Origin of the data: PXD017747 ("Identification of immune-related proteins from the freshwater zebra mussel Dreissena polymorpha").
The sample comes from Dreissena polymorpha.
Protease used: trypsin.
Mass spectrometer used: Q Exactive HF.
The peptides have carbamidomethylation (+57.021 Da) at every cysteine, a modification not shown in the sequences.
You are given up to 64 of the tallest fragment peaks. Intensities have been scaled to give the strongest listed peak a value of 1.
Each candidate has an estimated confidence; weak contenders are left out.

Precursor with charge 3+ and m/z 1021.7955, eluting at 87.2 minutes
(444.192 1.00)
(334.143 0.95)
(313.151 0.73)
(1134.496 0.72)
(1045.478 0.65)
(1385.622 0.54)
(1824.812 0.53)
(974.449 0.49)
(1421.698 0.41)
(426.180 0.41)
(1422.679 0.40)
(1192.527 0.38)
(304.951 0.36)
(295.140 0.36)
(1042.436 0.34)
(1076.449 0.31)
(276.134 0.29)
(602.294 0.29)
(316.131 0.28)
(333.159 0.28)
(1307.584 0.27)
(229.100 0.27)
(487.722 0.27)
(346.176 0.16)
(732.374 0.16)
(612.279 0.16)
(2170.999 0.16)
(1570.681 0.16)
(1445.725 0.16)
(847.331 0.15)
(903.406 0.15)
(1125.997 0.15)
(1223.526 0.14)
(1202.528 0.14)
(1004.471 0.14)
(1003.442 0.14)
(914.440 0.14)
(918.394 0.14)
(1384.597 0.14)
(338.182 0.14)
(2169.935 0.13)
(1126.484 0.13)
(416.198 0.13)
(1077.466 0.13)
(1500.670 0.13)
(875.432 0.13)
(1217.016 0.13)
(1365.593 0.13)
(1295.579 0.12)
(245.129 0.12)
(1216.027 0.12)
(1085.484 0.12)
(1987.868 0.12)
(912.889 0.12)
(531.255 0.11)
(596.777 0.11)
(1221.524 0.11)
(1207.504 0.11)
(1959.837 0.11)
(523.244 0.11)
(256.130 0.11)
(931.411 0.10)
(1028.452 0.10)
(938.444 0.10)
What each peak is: b2 at 229.10, PAS internal at 256.13, GFA internal at 276.13, PSQ-H2O internal at 295.14, PSQ internal at 313.15, b3 at 316.13, y3 at 334.14, a4 at 416.20, b4-H2O at 426.18, b4 at 444.19, b5-H2O at 523.24, PASGFA internal at 531.26, b6 at 612.28, b9 at 903.41, b10 at 974.45, b21^2 at 1003.44, b11-NH3 at 1028.45, b11 at 1045.48, b23-NH3^2 at 1126.00, b23^2 at 1134.50, b12 at 1192.53, b24-NH3^2 at 1207.50, b24^2 at 1216.03, b26-NH3^2 at 1307.58, b27^2 at 1365.59, b21-H2O at 1987.87
Possible identities:
* MPSQPASGFAAFGTAGFGHADFDYISVMPS | strong, 90%
Molecular formula: C139H195N33O42S2 | Error: +2.2 ppm | Bonds covered: 12 of 29 | Stretches of unproven order: M1-P2, P5-A6, S7-F9, G13-D21, F22-D23, I25-V27, M28-S30